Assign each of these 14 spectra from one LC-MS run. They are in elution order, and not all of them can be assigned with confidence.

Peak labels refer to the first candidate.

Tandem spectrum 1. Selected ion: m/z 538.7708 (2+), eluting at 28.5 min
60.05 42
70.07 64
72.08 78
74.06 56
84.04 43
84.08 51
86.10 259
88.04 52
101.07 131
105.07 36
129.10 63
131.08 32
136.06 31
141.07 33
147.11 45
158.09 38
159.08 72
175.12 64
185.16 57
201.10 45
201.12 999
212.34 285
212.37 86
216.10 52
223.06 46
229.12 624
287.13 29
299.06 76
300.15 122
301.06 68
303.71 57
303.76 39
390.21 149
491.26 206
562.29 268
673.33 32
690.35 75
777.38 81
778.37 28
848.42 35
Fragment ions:
- y1, 175.12
- y4, 390.21
- y5, 491.26
- y6, 562.29
- y7, 690.35
- y8, 777.38
- y9, 848.42
- b2, 229.12
- b3, 300.15
- y1-17, 158.09
- y7-17, 673.33
- a1, 88.04
- a2, 201.12
- internal AS-28, 131.08
- internal AS-18, 141.07
- internal AS, 159.08
- internal SQ, 216.10
- internal ASQ, 287.13
- immonium S, 60.05
- immonium T, 74.06
- immonium Q-17, 84.04
- immonium L/I, 86.10
- immonium Q, 101.07
Hits:
- DLASQATGGTR - 99%
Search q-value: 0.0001 | Precursor neutral mass: 1075.527 Da

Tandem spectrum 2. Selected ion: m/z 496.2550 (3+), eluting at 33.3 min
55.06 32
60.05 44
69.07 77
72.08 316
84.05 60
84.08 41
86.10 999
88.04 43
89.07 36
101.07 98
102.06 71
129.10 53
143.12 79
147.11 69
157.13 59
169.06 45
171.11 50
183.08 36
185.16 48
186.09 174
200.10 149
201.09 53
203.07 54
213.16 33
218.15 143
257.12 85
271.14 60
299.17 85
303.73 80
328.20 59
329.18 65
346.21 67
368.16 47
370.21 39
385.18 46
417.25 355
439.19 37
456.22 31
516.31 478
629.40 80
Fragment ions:
- y1, 147.11
- y2, 218.15
- y3, 346.21
- y4, 417.25
- y5, 516.31
- y6, 629.40
- b2, 186.09
- b3, 257.12
- b4, 385.18
- b5, 456.22
- y1-18, 129.10
- y3-18, 328.20
- y3-17, 329.18
- b2-17, 169.06
- b4-17, 368.16
- b5-17, 439.19
- internal VA-28, 143.12
- internal VA, 171.11
- internal AE-18, 183.08
- internal IV-28, 185.16
- internal AQ, 200.10
- internal AE, 201.09
- internal SD, 203.07
- internal IV, 213.16
- internal AQA, 271.14
- internal VAQ, 299.17
- internal VAQA, 370.21
- immonium S, 60.05
- immonium V, 72.08
- immonium E-18, 84.05
- immonium K-17, 84.08
- immonium L/I, 86.10
- immonium D, 88.04
- immonium Q, 101.07
- immonium E, 102.06
Hits:
- ANAQAESDAIVAQAK - 99%
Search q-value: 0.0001 | Precursor neutral mass: 1485.743 Da

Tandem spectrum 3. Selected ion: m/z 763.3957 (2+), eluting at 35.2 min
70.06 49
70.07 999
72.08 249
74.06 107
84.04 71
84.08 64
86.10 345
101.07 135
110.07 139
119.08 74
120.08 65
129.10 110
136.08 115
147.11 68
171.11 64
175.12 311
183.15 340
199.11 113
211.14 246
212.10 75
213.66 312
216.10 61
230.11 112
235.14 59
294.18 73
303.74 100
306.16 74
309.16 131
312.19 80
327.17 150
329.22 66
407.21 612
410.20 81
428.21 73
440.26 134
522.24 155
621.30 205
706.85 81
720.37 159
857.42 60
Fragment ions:
- y1, 175.12
- y2, 306.16
- y3, 407.21
- y4, 522.24
- y5, 621.30
- y6, 720.37
- y12^2+, 706.85
- b2, 211.14
- b3, 312.19
- b3-18, 294.18
- a2, 183.15
- internal PT-28, 171.11
- internal PT, 199.11
- internal TQ-18, 212.10
- internal TQ, 230.11
- internal PTQ-18, 309.16
- internal PTQ, 327.17
- internal PTQT, 428.21
- immonium P, 70.07
- immonium V, 72.08
- immonium T, 74.06
- immonium Q-17, 84.04
- immonium L/I, 86.10
- immonium Q, 101.07
- immonium H, 110.07
Hits:
- LPTQTQHVVDTMR - 99%
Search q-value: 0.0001 | Precursor neutral mass: 1524.777 Da

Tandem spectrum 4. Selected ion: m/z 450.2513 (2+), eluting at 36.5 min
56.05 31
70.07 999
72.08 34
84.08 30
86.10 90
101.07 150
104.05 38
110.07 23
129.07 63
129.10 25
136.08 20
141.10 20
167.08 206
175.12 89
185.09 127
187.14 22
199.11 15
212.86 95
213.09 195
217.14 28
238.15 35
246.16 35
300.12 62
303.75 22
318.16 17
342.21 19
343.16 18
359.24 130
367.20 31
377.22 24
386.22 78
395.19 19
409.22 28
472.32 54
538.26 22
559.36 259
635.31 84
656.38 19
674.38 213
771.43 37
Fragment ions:
- y1, 175.12
- y2, 246.16
- y3, 359.24
- y4, 472.32
- y5, 559.36
- y6, 674.38
- y7, 771.43
- y7^2+, 386.22
- b2, 129.07
- y3-17, 342.21
- y6-18, 656.38
- y7-18^2+, 377.22
- a2, 101.07
- internal PD-28, 185.09
- internal PD, 213.09
- internal PDS, 300.12
- immonium P, 70.07
- immonium L/I, 86.10
Hits:
- GAPDSILAR - 99%
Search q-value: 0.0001 | Precursor neutral mass: 898.488 Da

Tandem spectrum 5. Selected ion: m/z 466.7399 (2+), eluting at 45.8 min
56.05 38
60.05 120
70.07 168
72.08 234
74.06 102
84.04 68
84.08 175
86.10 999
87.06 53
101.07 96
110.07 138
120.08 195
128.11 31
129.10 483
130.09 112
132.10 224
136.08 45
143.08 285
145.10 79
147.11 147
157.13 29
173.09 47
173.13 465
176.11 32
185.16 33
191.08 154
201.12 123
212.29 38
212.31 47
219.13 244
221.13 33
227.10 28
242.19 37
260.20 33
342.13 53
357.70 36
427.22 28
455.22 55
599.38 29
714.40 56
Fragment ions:
- y1, 147.11
- y2, 260.20
- y6, 714.40
- y6^2+, 357.70
- y1-18, 129.10
- y1-17, 130.09
- y2-18, 242.19
- a1, 60.05
- a2, 191.08
- internal PED, 342.13
- internal PEDL, 455.22
- immonium P, 70.07
- immonium E-18, 84.04
- immonium K-17, 84.08
- immonium L/I, 86.10
Hits:
- SMPEDLLK - 90%
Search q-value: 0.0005 | Precursor neutral mass: 931.465 Da

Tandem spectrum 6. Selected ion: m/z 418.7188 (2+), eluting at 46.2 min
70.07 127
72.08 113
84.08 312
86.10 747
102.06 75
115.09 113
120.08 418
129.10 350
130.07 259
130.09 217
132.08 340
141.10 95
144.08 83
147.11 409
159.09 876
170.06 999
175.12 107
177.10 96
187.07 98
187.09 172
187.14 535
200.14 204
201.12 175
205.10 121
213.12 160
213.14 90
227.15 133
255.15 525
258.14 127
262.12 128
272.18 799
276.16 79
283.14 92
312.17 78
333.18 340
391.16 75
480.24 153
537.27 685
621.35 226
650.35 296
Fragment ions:
- y1, 147.11
- y2, 276.16
- y3, 333.18
- y4, 480.24
- y5, 537.27
- y6, 650.35
- y1-18, 129.10
- y1-17, 130.09
- y2-18, 258.14
- a2, 272.18
- internal GF-28, 177.10
- internal GE, 187.07
- internal GF, 205.10
- internal GFG, 262.12
- internal GFGE, 391.16
- immonium K-17, 84.08
- immonium L/I, 86.10
- immonium E, 102.06
- immonium F, 120.08
- immonium W, 159.09
Hits:
- WIGFGEK - 99%
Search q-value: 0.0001 | Precursor neutral mass: 835.423 Da

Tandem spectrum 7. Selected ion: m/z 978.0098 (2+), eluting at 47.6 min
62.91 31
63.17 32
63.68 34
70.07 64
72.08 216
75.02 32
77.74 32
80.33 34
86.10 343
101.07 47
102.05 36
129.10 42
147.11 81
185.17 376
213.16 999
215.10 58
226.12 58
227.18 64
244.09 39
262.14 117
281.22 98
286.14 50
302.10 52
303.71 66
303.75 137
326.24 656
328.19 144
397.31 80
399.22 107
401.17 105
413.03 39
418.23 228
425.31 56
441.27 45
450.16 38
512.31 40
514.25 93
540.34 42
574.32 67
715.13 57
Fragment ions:
- y1, 147.11
- y2, 262.14
- y4, 418.23
- y6, 574.32
- b2, 213.16
- b3, 326.24
- b4, 425.31
- b5, 540.34
- y1-18, 129.10
- a2, 185.17
- internal VD, 215.10
- internal PQ, 226.12
- internal LL, 227.18
- internal VDA, 286.14
- internal DAD, 302.10
- internal LVD, 328.19
- internal LVDA, 399.22
- internal VDAD, 401.17
- internal LLVD, 441.27
- immonium P, 70.07
- immonium V, 72.08
- immonium L/I, 86.10
- immonium Q, 101.07
Hits:
- VLLVDADPQGNATSGVGVDK - 90%
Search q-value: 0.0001 | Precursor neutral mass: 1954.005 Da

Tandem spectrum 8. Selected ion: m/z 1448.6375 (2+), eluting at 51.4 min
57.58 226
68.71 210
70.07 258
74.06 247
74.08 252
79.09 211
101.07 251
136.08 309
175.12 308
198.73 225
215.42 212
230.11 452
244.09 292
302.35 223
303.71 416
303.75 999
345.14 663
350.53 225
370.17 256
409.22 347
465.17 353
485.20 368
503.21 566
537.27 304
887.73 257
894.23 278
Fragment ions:
- y1, 175.12
- y3, 409.22
- y4, 537.27
- b5, 503.21
- b4-18, 370.17
- b5-18, 485.20
- internal TQD, 345.14
- internal DWY, 465.17
- immonium P, 70.07
- immonium T, 74.06
- immonium Q, 101.07
- immonium Y, 136.08
Hits:
- SATQDWYLTTNPNSDTTNAYDQAYR - 60%
- another sequence or form - 40%
Precursor neutral mass: 2895.260 Da

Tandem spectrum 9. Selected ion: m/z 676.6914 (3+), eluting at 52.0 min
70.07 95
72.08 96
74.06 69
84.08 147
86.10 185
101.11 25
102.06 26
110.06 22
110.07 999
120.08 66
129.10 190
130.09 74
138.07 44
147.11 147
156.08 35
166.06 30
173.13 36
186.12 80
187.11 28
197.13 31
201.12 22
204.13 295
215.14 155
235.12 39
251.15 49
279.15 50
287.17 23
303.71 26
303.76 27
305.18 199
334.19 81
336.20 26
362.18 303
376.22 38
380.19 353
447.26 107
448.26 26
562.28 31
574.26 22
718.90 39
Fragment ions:
- y1, 147.11
- y1^2+, 74.06
- y2, 204.13
- y3, 305.18
- y4, 376.22
- y5, 447.26
- y6, 562.28
- y13^2+, 718.90
- b3, 380.19
- y1-18, 129.10
- y1-17, 130.09
- y2-18, 186.12
- y2-17, 187.11
- y3-18, 287.17
- b3-18, 362.18
- b5-18, 574.26
- a1, 102.06
- a2, 215.14
- internal PV, 197.13
- internal HP, 235.12
- internal IH, 251.15
- immonium P, 70.07
- immonium V, 72.08
- immonium K-17, 84.08
- immonium L/I, 86.10
- immonium K, 101.11
- immonium H, 110.07
- immonium F, 120.08
Hits:
- EIHPDYRPVVFIDAATGK - 90%
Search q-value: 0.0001 | Precursor neutral mass: 2027.052 Da

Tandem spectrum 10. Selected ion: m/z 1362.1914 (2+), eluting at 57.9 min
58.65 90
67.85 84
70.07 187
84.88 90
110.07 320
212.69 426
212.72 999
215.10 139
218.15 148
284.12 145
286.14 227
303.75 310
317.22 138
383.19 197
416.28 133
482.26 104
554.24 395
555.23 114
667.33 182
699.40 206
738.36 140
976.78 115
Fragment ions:
- y2, 218.15
- y3, 317.22
- y4, 416.28
- y7, 699.40
- b2, 215.10
- b3, 286.14
- b5, 554.24
- b6, 667.33
- b7, 738.36
- internal PAD, 284.12
- internal VPAD, 383.19
- internal PADVV, 482.26
- immonium P, 70.07
- immonium H, 110.07
Hits:
- DVAMHIAAIAPQYVSDDQVPADVVAK - 90%
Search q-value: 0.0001 | Precursor neutral mass: 2722.368 Da

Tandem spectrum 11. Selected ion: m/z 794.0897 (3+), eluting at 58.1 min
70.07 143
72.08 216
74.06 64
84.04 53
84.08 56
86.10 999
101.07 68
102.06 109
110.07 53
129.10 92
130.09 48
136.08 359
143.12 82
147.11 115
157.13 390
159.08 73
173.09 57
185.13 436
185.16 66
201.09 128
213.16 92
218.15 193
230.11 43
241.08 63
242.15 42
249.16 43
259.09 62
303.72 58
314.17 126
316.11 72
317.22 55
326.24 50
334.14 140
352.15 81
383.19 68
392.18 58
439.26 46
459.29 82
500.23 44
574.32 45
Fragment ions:
- y1, 147.11
- y1^2+, 74.06
- y2, 218.15
- y3, 317.22
- y5, 459.29
- y6, 574.32
- b2, 185.13
- b3, 314.17
- b5, 500.23
- y1-18, 129.10
- y1-17, 130.09
- a2, 157.13
- internal AS, 159.08
- internal AE-28, 173.09
- internal AE, 201.09
- internal EE-18, 241.08
- internal LQ, 242.15
- internal EE, 259.09
- internal EEG, 316.11
- internal PLID, 439.26
- immonium P, 70.07
- immonium V, 72.08
- immonium E-18, 84.04
- immonium K-17, 84.08
- immonium L/I, 86.10
- immonium Q, 101.07
- immonium E, 102.06
- immonium H, 110.07
- immonium Y, 136.08
Hits:
- LAEEGIGASLQHYNPLIDAAVAK - 90%
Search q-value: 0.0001 | Precursor neutral mass: 2379.247 Da

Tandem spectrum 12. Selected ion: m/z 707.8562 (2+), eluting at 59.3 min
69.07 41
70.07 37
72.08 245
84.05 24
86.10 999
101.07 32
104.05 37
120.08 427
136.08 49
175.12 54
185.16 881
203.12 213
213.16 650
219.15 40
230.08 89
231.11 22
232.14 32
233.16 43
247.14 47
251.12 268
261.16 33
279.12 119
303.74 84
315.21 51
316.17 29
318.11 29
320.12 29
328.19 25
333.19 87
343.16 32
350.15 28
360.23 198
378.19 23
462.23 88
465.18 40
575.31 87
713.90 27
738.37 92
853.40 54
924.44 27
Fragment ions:
- y1, 175.12
- y2, 232.14
- y3, 333.19
- y4, 462.23
- y5, 575.31
- y6, 738.37
- y7, 853.40
- y8, 924.44
- b2, 213.16
- b3, 360.23
- y3-17, 316.17
- a2, 185.16
- internal VF-28, 219.15
- internal VF, 247.14
- internal FM-28, 251.12
- internal FM, 279.12
- internal MAD, 318.11
- internal FMA, 350.15
- internal VFM, 378.19
- internal FMAD, 465.18
- immonium V, 72.08
- immonium E-18, 84.05
- immonium L/I, 86.10
- immonium M, 104.05
- immonium F, 120.08
- immonium Y, 136.08
Hits:
- IVFMADYLETGR - 99%
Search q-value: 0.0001 | Precursor neutral mass: 1413.698 Da

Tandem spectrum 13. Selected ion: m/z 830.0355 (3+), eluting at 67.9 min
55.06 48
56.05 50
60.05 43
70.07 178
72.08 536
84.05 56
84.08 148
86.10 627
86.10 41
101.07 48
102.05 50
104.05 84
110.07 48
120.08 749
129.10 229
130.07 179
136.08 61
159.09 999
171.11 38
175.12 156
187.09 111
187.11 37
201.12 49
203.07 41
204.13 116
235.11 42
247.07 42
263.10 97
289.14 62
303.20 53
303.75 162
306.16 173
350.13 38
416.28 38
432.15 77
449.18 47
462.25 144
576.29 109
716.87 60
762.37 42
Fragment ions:
- y1, 175.12
- y2, 306.16
- y4, 462.25
- y5, 576.29
- y6, 762.37
- y2-17, 289.14
- internal DS, 203.07
- internal FD-28, 235.11
- internal MD, 247.07
- internal FD, 263.10
- internal FDS, 350.13
- internal WFD, 449.18
- immonium S, 60.05
- immonium V, 72.08
- immonium E-18, 84.05
- immonium K-17, 84.08
- immonium L/I, 86.10
- immonium E, 102.05
- immonium M, 104.05
- immonium F, 120.08
- immonium W, 159.09
Hits:
- KEEDIMDVWFDSGSSWNGVMR - 90%
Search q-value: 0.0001 | Precursor neutral mass: 2487.085 Da

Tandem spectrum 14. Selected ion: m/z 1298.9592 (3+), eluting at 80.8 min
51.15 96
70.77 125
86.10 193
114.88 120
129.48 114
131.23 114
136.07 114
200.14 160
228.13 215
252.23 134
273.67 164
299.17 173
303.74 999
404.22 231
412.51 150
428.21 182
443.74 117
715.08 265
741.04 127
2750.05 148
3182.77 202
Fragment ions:
- y4, 404.22
- b2, 228.13
- b3, 299.17
- b4, 428.21
- a2, 200.14
- immonium L/I, 86.10
- immonium Y, 136.07
Hits:
- NIAEPTMAYQGTQATSAVELYEMAYASTGLTVQSAAR - 60%
- another sequence or form - 40%
Precursor neutral mass: 3893.856 Da

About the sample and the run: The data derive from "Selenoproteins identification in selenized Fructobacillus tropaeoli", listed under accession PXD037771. Sample: Fructobacillus tropaeoli. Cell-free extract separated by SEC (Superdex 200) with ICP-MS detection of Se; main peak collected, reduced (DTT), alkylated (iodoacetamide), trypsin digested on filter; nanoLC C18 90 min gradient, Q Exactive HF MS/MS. Recorded for this sample: strain: CRL 2034; material: cell-free extract; medium: MRSf; time: 24 h growth; extract: size-exclusion chromatography selenium peak fraction, trypsin digest. Proteins were digested with trypsin. Peptides were fragmented with HCD and the spectra were recorded on Q Exactive HF.